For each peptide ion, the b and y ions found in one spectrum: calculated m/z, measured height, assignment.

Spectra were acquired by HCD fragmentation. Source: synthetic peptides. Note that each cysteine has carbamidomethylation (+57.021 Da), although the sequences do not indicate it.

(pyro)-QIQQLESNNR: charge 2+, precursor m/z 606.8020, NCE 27
175.119 30 y1
225.123 110 b2
289.162 70 y2
353.182 609 b3
366.685 20 y6++
403.205 100 y3
430.715 30 y7++
481.241 599 b4
490.237 649 y4
494.744 80 y8++
594.325 250 b5
619.279 999 y5
723.367 30 b6
732.363 559 y6
860.422 300 y7

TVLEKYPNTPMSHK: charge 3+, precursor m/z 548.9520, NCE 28
147.113 40 y1
201.123 320 b2
300.152 80 y5++
456.224 30 y8++
537.755 40 y9++
599.297 160 y5
601.803 110 y10++
666.324 140 y11++
700.345 30 y6
722.866 999 y12++
772.401 40 y13++
814.388 10 y7
911.440 280 y8
945.504 10 b8
1046.552 10 b9
1074.504 80 y9
1202.599 10 y10

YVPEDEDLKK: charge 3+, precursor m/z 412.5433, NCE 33
147.113 969 y1
194.650 350 y3++
263.139 400 b2
275.208 879 y2
388.292 579 y3
487.245 829 y8++
503.319 270 y4
632.361 290 y5
747.388 819 y6
876.431 999 y7
973.484 60 y8